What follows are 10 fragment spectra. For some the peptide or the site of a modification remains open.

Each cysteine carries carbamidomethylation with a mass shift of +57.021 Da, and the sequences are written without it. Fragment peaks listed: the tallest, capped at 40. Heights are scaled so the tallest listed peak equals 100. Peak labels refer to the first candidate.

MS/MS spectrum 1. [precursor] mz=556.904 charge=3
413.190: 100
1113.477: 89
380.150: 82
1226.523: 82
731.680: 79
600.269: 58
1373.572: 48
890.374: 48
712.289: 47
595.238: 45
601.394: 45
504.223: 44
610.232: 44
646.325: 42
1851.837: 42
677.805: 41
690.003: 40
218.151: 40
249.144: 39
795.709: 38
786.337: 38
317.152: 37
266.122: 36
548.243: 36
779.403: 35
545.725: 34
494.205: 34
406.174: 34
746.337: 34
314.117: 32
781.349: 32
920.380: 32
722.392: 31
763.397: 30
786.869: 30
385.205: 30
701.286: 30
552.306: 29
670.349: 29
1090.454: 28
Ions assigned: no assignments
Possible identities: no reliable match

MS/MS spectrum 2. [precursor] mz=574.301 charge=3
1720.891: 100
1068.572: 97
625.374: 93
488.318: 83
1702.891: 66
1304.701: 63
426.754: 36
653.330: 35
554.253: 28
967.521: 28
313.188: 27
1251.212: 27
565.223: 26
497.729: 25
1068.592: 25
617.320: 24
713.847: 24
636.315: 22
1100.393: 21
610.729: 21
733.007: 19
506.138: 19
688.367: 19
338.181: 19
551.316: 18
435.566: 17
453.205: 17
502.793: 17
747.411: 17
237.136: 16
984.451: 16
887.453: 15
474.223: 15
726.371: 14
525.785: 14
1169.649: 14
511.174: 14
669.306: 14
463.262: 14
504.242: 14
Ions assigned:
m/z 488.318: y4
m/z 625.374: y5 +H
m/z 313.188: y5(2+)
m/z 426.754: y7(2+) +NL
m/z 967.521: y8 +N[Deamidated]
m/z 1068.572: y9 +T
m/z 1304.701: y11 +HV
m/z 554.253: b5
m/z 653.330: b6 +V
m/z 525.785: y9-18(2+)
m/z 1720.891: precursor
m/z 338.181: THV internal
m/z 453.205: DTHV internal
Possible identities: {"SLDTHVTN[Deamidated]NLHSIIR": "good, 85%", "SLDTHVTNN[Deamidated]LHSIIR": "speculative, 10%"}
The site of the modification is ambiguous.

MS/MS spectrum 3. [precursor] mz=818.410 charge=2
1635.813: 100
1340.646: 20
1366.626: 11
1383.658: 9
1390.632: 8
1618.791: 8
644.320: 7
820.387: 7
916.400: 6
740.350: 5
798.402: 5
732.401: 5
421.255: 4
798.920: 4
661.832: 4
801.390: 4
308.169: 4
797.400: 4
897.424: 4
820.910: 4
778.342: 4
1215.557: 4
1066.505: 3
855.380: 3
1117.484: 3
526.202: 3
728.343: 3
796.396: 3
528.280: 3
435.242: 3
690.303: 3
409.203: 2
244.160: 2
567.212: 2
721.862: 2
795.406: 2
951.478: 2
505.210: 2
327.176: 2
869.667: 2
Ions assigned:
m/z 1215.557: y10
m/z 308.169: b3 +GHI
m/z 421.255: b4 +L
m/z 1390.632: b12
m/z 1635.813: precursor
Possible identities: {"GHILVDEFQNTNVK + a sodium ion in place of a proton (+21.982 Da) (site open)": "speculative, 30%", "none of these": "fair, 70%"}

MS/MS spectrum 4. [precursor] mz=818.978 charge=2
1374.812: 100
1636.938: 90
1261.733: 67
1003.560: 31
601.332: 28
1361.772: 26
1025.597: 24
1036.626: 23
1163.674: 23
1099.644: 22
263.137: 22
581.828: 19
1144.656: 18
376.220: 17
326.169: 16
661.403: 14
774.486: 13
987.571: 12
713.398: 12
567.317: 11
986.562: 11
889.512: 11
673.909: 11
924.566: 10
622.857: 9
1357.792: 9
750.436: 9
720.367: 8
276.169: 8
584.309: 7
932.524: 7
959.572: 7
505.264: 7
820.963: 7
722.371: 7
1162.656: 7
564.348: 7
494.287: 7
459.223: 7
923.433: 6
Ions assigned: no assignments
Possible identities: no confident match

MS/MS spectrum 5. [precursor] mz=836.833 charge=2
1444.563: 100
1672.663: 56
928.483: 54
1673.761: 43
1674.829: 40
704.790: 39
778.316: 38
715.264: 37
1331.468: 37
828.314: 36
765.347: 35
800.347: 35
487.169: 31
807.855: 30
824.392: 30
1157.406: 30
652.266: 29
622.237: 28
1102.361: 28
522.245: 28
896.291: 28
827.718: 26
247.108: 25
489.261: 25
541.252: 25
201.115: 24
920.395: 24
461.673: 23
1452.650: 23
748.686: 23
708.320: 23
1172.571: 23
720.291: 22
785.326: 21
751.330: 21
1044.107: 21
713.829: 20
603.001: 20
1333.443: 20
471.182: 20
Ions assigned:
m/z 652.266: y5
m/z 1157.406: y9
m/z 1331.468: y11 +SS
m/z 1444.563: y12 +I
m/z 461.673: y7-18(2+)
m/z 828.314: precursor-17(2+)
m/z 1672.663: precursor
Possible identities: {"DLISSGCCQDETCK": "fair, 70%", "none of these": "speculative, 30%"}

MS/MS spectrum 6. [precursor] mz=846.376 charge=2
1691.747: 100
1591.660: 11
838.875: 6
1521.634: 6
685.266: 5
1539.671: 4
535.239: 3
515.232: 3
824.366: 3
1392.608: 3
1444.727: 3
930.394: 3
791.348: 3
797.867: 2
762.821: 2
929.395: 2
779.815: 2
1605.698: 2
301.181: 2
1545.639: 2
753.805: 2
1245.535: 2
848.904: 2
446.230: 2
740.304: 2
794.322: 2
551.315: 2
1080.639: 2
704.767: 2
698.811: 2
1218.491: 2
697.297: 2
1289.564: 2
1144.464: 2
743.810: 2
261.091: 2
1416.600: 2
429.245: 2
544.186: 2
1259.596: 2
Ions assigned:
m/z 685.266: y5
m/z 929.395: y7 +LM
m/z 1144.464: y9 +TN
m/z 1245.535: y10 +T
m/z 1392.608: y11 +F
m/z 1521.634: y12 +E
m/z 1416.600: b12
m/z 1545.639: b13 +E
m/z 1691.747: precursor
Possible identities: {"VAEFTTNLMEEEEK and a sodium ion in place of a proton (+21.982 Da), position not fixed by the fragments": "tentative, 40%", "none of these": "tentative, 60%"}

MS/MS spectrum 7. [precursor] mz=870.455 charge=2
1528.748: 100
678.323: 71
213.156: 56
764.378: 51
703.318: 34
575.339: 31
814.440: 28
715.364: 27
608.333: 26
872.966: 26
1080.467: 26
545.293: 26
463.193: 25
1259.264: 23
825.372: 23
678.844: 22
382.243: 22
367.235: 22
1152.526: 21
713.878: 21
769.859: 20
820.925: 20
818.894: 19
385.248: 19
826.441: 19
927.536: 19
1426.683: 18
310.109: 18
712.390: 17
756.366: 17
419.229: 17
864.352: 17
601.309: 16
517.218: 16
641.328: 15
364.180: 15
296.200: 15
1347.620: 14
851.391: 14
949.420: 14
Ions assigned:
m/z 575.339: y5
m/z 712.390: y6 +H
m/z 826.441: y7 +N
m/z 678.323: y12(2+)
m/z 1426.683: y13 +A
m/z 764.378: y14(2+) +T
m/z 820.925: y15(2+) +I
m/z 213.156: b2 +VI
m/z 385.248: b4 +TA
m/z 296.200: b3-18
m/z 367.235: b4-18
Possible identities: {"VITAFN[Ammonia-loss]DGLNHLDSLK": "speculative, 35%", "none of these": "fair, 65%"}

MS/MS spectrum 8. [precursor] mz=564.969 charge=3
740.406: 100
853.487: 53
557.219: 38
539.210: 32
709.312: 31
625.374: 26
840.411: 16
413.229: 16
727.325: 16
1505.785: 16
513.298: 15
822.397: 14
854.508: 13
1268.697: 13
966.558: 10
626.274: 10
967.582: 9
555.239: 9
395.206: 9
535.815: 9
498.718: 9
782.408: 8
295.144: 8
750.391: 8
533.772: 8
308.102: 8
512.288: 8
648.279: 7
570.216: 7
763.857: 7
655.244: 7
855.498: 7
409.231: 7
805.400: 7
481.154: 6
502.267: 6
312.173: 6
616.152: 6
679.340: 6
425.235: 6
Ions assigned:
m/z 312.173: y2 +HR
m/z 413.229: y3 +T
m/z 512.288: y4 +V
m/z 625.374: y5 +I
m/z 740.406: y6 +D
m/z 853.487: y7 +I
m/z 966.558: y8 +I
m/z 555.239: b6
m/z 626.274: b7 +A
m/z 727.325: b8 +T
m/z 840.411: b9 +I
m/z 1505.785: y14-17
m/z 709.312: b8-18
m/z 822.397: b9-18
Possible identities: {"GIGT[Dehydrated]DEATIIDIVTHR": "speculative, 30%", "GIGTDEAT[Dehydrated]IIDIVTHR": "speculative, 20%", "GIGTD[Dehydrated]EATIIDIVTHR": "speculative, 20%", "GIGTDE[Dehydrated]ATIIDIVTHR": "speculative, 15%", "none of these": "speculative, 15%"}
The site of the modification is ambiguous.

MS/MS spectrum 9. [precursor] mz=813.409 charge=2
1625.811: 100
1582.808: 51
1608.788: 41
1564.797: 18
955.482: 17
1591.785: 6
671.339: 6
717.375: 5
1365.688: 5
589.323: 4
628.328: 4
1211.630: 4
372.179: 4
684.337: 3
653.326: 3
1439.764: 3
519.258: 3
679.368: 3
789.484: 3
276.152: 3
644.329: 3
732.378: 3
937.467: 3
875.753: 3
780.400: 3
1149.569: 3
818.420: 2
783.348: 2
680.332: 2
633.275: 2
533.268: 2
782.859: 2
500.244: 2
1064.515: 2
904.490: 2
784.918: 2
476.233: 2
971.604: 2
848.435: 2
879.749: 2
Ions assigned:
m/z 276.152: y2 +EK
m/z 476.233: y4 +AE
m/z 589.323: y5 +L
m/z 717.375: y6 +Q
m/z 818.420: y7 +T
m/z 955.482: y8 +H
m/z 372.179: b3 +ELE
m/z 500.244: b4 +Q
m/z 671.339: b5 +K[Carbamyl]
m/z 519.258: b8(2+) +HTQ
m/z 937.467: y8-18
m/z 1365.688: y11-18
m/z 653.326: b5-18
m/z 1625.811: precursor
Possible identities: {"ELEQK[Carbamyl]HTQLAEEK": "good, 90%"}

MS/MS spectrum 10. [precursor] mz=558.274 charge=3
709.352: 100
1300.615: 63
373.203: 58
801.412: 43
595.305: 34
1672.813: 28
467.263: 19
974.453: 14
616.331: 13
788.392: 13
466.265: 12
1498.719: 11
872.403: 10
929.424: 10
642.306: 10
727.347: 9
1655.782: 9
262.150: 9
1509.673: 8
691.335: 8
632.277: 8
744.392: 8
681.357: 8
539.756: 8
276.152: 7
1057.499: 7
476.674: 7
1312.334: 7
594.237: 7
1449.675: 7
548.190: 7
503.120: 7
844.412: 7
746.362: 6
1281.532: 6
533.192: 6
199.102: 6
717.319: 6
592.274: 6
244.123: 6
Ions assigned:
m/z 276.152: y2 +EK
m/z 373.203: y3 +P
m/z 616.331: y5 +KD
m/z 744.392: y6 +Q
m/z 801.412: y7 +G
m/z 539.756: y9(2+) +NY
m/z 595.305: b5
m/z 709.352: b6 +N
m/z 872.403: b7 +Y
m/z 929.424: b8 +G
m/z 1057.499: b9 +Q
m/z 1300.615: b11 +KD
m/z 466.265: b4-18
m/z 691.335: b6-18
m/z 642.306: b11-17(2+)
m/z 1509.673: b13-17
m/z 681.357: a6
m/z 844.412: a7
m/z 1672.813: precursor
Possible identities: {"QILEE[Dehydrated]NYGQKDPEK": "tentative, 50%", "QILE[Dehydrated]ENYGQKDPEK": "tentative, 40%", "none of these": "speculative, 10%"}
The site of the modification is ambiguous.

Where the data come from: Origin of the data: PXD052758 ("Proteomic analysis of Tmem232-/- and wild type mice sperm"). The sample was sourced from Mus musculus. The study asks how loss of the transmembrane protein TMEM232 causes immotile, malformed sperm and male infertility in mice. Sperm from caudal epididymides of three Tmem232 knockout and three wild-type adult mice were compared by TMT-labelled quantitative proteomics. Protein digestion was performed with trypsin. For these measurements the instrument was timsTOF Pro. Note that fragments of known charge are reported as if singly charged.